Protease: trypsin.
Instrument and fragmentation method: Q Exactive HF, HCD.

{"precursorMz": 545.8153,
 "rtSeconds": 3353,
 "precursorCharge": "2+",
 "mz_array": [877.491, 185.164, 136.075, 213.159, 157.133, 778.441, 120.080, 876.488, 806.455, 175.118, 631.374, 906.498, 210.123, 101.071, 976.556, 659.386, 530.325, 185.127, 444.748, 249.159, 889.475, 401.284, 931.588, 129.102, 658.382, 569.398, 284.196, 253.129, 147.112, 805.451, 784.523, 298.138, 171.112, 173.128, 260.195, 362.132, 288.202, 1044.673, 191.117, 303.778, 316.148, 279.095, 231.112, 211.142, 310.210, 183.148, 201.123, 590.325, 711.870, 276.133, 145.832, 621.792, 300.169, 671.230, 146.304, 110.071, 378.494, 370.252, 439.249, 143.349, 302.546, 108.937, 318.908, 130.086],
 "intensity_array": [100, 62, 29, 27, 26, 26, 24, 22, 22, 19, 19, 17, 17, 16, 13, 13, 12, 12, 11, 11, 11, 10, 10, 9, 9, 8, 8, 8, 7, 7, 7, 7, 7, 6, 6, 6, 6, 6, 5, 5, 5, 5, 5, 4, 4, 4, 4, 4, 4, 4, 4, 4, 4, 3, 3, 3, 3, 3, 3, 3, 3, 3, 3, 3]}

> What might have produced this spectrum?
ALQFTELIR
How sure: 99%

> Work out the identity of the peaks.
101.071 Q immonium
120.080 F immonium
157.133 a2
175.118 y1
185.127 b2
288.202 y2
401.284 y3
444.748 y7-18^2
530.325 y4
631.374 y5
778.441 y6
889.475 y7-17
906.498 y7

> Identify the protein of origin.
VPS35 endosomal protein sorting factor-like isoform X1 (LOC116291162, A0A6P8HEJ2, Actinia tenebrosa), residues 455 to 463.

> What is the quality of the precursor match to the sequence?
A theoretical m/z of 545.8164 puts the error at -2.0 ppm.

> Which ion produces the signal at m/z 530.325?
For m/z 530.325, the assignment is y4: the last 4 residues (ELIR), charge 1+.

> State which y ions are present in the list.
y1, y2, y3, y4, y5, y6 and y7.